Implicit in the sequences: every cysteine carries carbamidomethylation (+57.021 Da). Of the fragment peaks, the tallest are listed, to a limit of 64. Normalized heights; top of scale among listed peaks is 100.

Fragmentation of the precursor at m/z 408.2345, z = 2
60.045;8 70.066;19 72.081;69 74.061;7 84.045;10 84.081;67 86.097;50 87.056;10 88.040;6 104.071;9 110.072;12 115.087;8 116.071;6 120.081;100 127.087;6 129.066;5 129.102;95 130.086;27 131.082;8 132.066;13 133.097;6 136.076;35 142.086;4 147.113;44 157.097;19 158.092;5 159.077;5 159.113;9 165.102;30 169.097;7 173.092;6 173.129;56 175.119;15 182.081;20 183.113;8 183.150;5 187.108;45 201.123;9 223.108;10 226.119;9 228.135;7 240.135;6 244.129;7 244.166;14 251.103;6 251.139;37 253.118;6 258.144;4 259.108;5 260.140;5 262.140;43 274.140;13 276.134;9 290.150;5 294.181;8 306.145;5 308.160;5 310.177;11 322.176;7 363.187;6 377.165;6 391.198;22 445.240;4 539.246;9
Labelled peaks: 147.113 y1 | 244.166 y2 | 445.240 y4 | 187.108 b2 | 258.144 b3 | 129.102 y1-H2O | 130.086 y1-NH3 | 169.097 b2-H2O | 240.135 b3-H2O | 159.113 a2 | 60.045 immonium S | 70.066 immonium P | 72.081 immonium V | 84.081 immonium K-NH3 | 86.097 immonium L/I | 87.056 immonium N
Top hit: VSALSNPK (prob. 99%)
Monoisotopic mass: 814.4549 Da | Precursor error: -0.5 ppm | Share of listed intensity explained: 42% | Bond coverage: 5 of 7 | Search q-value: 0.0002 | Neutral mass: 814.454 Da | Residues the ladder does not order: V1-S2, S5-N6

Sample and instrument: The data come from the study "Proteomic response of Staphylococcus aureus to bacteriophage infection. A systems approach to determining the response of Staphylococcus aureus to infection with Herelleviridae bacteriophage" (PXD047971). Source organism: Staphylococcus aureus. Enzyme: trypsin. Instrument: Q Exactive HF.